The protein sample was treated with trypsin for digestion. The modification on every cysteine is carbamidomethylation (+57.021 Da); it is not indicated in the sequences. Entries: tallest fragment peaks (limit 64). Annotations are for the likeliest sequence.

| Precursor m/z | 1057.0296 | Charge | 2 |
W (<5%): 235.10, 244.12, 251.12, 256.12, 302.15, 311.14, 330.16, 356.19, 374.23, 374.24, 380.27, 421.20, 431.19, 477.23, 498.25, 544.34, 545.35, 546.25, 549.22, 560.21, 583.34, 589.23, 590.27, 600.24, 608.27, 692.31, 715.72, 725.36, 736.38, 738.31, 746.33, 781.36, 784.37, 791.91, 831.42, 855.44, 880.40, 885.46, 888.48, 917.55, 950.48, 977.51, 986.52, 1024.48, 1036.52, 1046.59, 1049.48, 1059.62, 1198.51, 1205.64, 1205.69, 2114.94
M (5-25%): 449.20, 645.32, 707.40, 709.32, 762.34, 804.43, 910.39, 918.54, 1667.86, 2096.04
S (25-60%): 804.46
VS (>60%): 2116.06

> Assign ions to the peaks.
- 244.12: y2-NH3
- 330.16: b3
- 477.23: b4
- 544.34: y5
- 608.27: b5
- 707.40: y6
- 709.32: b6
- 762.34: b7-H2O
- 804.46: y7
- 917.55: y8
- 1046.59: y9

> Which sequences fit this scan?
TIDFMTAESAEIPYAVLNK
Confidence: 99%